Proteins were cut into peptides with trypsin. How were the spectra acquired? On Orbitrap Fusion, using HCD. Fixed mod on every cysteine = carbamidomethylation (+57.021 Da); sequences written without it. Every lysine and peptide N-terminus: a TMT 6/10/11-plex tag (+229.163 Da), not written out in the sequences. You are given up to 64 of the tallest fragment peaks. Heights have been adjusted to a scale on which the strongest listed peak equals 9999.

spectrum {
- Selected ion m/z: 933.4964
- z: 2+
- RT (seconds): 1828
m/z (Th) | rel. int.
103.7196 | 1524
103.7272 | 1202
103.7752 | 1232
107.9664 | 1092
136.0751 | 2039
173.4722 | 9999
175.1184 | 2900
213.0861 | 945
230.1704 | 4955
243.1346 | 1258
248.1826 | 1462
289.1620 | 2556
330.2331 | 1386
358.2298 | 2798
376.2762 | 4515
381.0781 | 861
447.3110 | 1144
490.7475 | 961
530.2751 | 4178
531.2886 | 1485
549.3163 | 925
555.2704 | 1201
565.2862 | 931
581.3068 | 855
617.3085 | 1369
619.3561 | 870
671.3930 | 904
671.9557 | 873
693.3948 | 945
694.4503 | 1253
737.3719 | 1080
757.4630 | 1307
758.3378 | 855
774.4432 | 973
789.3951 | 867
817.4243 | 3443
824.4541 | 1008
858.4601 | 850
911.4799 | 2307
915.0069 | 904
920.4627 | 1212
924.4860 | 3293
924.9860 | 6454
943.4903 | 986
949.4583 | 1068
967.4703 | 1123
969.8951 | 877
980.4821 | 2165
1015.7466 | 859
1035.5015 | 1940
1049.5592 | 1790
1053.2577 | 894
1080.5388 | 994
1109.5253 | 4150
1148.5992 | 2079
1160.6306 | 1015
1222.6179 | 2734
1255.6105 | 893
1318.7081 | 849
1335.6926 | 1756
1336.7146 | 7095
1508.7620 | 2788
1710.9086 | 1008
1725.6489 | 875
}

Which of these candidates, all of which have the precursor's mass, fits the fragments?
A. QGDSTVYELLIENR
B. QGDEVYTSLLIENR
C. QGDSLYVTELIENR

Choose A, QGDSTVYELLIENR. Matches among the b and y ions: 15 for A, 11 for B and 10 for C.

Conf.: almost certain
Ions assigned:
175.12 y1
289.16 y2
531.29 y4
757.46 y6
1049.56 y8
1336.71 y11
1508.76 y13
358.23 b1
530.28 b3
617.31 b4
817.42 b6
980.48 b7
1109.53 b8
1222.62 b9
1335.69 b10
1318.71 y11-H2O
330.23 a1
924.49 p-H2O++
924.99 p-NH3++
243.13 int(EL)
136.08 imm. Y
230.17 cleaved tag